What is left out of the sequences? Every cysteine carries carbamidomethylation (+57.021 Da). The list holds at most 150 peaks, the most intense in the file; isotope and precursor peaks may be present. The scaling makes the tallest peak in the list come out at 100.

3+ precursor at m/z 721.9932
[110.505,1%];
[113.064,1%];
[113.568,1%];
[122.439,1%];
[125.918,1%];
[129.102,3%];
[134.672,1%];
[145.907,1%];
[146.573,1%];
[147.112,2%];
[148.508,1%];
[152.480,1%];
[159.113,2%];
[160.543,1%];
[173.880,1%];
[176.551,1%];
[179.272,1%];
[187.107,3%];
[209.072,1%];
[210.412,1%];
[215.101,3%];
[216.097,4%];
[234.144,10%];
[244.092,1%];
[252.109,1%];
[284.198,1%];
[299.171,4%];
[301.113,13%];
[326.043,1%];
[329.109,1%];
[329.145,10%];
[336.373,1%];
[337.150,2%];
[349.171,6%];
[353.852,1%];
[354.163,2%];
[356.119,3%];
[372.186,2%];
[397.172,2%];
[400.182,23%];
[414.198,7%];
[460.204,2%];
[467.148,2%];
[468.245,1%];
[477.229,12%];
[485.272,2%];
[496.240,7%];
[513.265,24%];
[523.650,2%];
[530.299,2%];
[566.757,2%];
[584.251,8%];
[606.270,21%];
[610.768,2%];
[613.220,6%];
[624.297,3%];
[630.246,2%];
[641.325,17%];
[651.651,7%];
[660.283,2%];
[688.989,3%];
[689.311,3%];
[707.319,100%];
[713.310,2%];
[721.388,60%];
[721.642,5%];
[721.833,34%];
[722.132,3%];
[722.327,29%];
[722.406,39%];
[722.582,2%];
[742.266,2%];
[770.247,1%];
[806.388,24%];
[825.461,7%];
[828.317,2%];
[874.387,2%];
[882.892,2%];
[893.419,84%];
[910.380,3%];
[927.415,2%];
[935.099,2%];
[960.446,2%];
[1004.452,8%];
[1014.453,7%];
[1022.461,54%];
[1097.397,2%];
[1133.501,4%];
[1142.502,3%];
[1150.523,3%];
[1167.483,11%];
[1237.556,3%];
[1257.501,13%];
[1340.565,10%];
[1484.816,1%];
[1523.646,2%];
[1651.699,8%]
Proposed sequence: VDNALQS[Formyl]GNSQESVTEQDSK
Conf.: 85%
Mods: formylation on S7
Calculated mass: 2162.9564 Da
Precursor error: +0.6 ppm
Matched intensity: 64%
Backbone bonds with an ion: 16 of 19
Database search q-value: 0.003
Precursor neutral mass: 2162.958 Da
Residues the ladder does not order: V1-D2, S7-N9
Assignments: 147.112 y_1; 234.144 y_2; 349.171 y_3; 477.229 y_4; 606.270 y_5; 707.319 y_6; 354.163 y_6 2+; 806.388 y_7; 893.419 y_8; 1022.461 y_9; 1150.523 y_10; 1237.556 y_11; 1523.646 y_14; 1651.699 y_15; 882.892 y_16 2+; 215.101 b_2; 329.145 b_3; 400.182 b_4; 513.265 b_5; 641.325 b_6; 927.415 b_9; 1014.453 b_10; 1142.502 b_11; 129.102 y_1-H2O; 460.204 y_4-NH3; 689.311 y_6-H2O; 1004.452 y_9-H2O; 1133.501 y_10-NH3; 566.757 y_10-H2O 2+; 610.768 y_11-NH3 2+; 874.387 y_16-NH3 2+; 496.240 b_5-NH3; 624.297 b_6-NH3; 910.380 b_9-NH3; 1340.565 b_13-H2O; 187.107 a_2; 372.186 a_4; 485.272 a_5; 216.097 SQ internal; 244.092 QS[Formyl] internal; 299.171 NAL internal; 301.113 DNA internal; 414.198 DNAL internal

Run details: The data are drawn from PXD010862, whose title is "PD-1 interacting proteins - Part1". This one is from Mus musculus. Experimental condition: material: CD4+ effector T cells; extract: Strep-Tactin affinity purification of PD-1 complexes. Peptides were produced with trypsin as the protease. Run on Orbitrap Fusion Lumos. These are deconvoluted peaks, so an ion of higher charge, the precursor included, can appear at its 1+ m/z.